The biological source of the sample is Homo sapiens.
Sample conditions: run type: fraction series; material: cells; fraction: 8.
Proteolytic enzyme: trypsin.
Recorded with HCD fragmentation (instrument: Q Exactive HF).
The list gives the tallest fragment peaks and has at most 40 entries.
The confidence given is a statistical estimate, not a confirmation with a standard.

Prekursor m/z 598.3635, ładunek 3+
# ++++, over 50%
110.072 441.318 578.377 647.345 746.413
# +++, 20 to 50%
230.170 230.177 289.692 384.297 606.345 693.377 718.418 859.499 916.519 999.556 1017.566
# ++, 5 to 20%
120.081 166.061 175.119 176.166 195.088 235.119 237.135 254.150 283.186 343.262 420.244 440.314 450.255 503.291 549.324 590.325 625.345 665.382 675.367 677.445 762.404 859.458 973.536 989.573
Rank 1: LIELNYLGTVSLTK(tmt)
Assignment confidence: toss-up
Alternatives: none found
Measured neutral mass: 1792.069 Da
Matched peaks: 230.170 whole tag | 677.445 y4 | 718.418 a6 | 746.413 b6 | 859.499 b7 | 916.519 b8 | 989.573 a9 | 999.556 b9-H2O | 1017.566 b9